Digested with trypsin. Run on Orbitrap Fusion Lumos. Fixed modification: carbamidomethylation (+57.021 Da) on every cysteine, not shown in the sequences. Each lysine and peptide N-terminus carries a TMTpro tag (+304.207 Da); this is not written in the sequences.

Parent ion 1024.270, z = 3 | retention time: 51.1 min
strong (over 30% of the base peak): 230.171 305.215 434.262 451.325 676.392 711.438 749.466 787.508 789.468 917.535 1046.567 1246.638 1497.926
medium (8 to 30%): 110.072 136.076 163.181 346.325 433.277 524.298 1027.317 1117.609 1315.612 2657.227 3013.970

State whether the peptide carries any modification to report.
Nope.

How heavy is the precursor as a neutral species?
From (m/z − 1.00728) × 3 we get 3069.788 Da.

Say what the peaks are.
y1 +K = 451.33, y3 +PY = 711.44, y8 = 1497.93, y8 2+ = 749.47, b1 +E = 434.26, b3 +LE = 676.39, b4 +L = 789.47, b5 +Q = 917.54, b6 +E = 1046.57, b7 +A = 1117.61, b8 +E = 1246.64, immonium Y = 136.08, cleaved tag = 305.22

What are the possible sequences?
1. ELELQEAELTLPSLGKPYK (firm)